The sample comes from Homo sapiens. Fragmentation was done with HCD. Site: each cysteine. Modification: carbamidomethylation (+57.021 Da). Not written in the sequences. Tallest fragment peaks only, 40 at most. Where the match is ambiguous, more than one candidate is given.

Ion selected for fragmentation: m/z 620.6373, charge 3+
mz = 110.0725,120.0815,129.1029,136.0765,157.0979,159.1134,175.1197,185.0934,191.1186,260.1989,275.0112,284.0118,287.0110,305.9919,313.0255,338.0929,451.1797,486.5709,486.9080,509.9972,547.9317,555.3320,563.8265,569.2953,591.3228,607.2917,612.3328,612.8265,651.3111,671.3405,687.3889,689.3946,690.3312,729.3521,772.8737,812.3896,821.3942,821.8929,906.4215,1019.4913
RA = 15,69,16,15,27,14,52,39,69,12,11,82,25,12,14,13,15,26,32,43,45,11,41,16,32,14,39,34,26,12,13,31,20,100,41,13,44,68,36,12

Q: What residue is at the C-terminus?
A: Arginine, i.e. R.

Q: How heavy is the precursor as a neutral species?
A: Computed: 1858.890 Da. Method: (m/z − 1.00728) × 3.

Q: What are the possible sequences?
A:
* AFPSPFGHLSEGFSHSR [99%]

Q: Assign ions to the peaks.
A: 110.0725 [Imm-H] | 120.0815 [Imm-F] | 175.1197 [y1] | 191.1186 [a2] | 547.9317 [y15^3] | 607.2917 [y11^2] | 690.3312 [y6] | 729.3521 [y13^2] | 772.8737 [y14^2] | 812.3896 [y15-H2O^2] | 821.3942 [y15^2] | 821.8929 [y15^2 iso1] | 906.4215 [y8] | 1019.4913 [y9]